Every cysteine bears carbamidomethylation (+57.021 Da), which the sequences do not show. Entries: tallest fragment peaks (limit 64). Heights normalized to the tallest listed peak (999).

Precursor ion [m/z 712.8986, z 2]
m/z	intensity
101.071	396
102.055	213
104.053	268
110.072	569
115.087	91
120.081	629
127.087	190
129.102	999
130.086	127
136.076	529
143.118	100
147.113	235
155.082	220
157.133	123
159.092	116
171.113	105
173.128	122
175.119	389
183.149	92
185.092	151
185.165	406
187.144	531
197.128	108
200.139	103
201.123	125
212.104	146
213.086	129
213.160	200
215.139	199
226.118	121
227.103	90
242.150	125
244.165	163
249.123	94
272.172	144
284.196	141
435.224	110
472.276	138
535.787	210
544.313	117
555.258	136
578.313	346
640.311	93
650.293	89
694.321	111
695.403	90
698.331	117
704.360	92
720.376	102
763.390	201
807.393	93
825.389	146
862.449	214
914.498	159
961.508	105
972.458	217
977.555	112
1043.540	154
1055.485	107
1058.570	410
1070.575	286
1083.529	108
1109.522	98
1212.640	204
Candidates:
1. LGLAPQIHDLYGK (highly likely)
Modifications: none; Molecular formula: C66H105N17O18; Calculated monoisotopic mass: 1423.7823 Da; Intensity explained: 27%; Cleavages seen: 4 of 12; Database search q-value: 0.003; Protein's organism: Homo sapiens; Observed mass: 1423.783 Da; Order not fixed by the main ion series: L1-G2, P5-G12
Annotated peaks:
147.113 → y(1)
535.787 → y(9)++
171.113 → b(2)
284.196 → b(3)
129.102 → y(1)-H2O
130.086 → y(1)-NH3
143.118 → a(2)
101.071 → immonium Q
110.072 → immonium H
136.076 → immonium Y

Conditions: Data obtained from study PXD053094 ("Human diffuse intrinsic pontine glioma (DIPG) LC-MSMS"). Material from Homo sapiens was analysed. The sample: material: anti-Flag immunoprecipitate from whole-cell lysate; extract: Flag affinity pull-down, SDS-PAGE gel bands. The enzyme used for digestion was trypsin. Acquisition: HCD on Q Exactive HF.